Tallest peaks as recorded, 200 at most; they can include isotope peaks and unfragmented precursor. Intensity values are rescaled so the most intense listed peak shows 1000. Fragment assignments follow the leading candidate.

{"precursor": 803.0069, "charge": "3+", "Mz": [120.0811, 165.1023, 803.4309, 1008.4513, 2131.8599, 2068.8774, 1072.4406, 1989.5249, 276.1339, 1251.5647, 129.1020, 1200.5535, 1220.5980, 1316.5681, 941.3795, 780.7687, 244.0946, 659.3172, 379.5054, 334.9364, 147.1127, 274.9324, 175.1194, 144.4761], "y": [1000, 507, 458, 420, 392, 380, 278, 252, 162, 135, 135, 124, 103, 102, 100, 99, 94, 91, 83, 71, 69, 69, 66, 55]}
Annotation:
* 175.1194 = y1 +R
* 1072.4406 = y8
* 1200.5535 = y9 +K
* 2131.8599 = y17
* 276.1339 = b2 +FQ
* 1251.5647 = y10-CH4SO
* 244.0946 = int QD
* 120.0811 = imm. F
Match: FQDNEEETVDKMEDDM(+15.99)FLR
Confidence in the match: toss-up
Could also be: FQDNEEETVDKM(+15.99)EDDMFLR [long shot]
The site of the modification is ambiguous.
Measured neutral mass: 2405.999 Da

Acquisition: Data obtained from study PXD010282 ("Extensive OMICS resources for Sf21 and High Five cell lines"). The study covers Spodoptera frugiperda and Trichoplusia ni. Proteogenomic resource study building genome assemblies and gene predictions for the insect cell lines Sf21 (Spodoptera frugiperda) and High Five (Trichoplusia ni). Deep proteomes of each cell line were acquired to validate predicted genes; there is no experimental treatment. Experimental condition: strain: High Five; material: cells; extract: tryptic peptides, high pH reversed-phase prefractionated; method: MaxQuant Andromeda peak list, HCD FTMS. Cleavage enzyme: trypsin. Fragments with a clear isotope pattern were recalculated as singly charged ions.